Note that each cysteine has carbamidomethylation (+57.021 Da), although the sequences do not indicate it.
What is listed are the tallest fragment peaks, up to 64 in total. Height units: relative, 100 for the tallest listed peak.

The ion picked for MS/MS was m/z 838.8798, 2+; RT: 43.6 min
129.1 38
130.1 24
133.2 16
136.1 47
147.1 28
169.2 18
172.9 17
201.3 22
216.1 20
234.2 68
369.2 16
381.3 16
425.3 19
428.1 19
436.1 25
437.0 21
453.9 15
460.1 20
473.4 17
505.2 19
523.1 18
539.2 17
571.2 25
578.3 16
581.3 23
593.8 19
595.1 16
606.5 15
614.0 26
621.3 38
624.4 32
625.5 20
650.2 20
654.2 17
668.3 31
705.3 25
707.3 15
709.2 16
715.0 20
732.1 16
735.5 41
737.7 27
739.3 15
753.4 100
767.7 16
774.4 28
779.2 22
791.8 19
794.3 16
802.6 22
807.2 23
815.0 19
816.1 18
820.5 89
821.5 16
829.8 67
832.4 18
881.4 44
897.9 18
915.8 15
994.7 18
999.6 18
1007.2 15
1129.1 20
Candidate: (fo)-EYDSCIKEGSVFSK (confidence 75%)
Measured neutral mass: 1675.745 Da
Fragment assignments:
| m/z | ion |
|---|---|
| 129.1 | y1-H2O |
| 136.1 | imm Y |
| 147.1 | y1 |
| 216.1 | y2-H2O |
| 234.2 | y2 |
| 381.3 | y3 |
| 436.1 | b3 |
| 505.2 | b4-H2O |
| 523.1 | b4 |
| 621.3 | y11(2+) |
| 624.4 | y6 |
| 753.4 | y7 |
| 829.8 | precursor-H2O(2+) |
| 881.4 | y8 |
| 994.7 | y9 |

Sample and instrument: Organism(s): Sus scrofa domesticus. Sample details: strain: Duroc; material: seminal plasma extracellular vesicles; method: nano-LC C18, Orbitrap Fusion Lumos, positive mode, data-dependent acquisition. The protease here was trypsin. Peptides were fragmented with HCD. Fragment masses are of low resolution, good to about 0.5 m/z.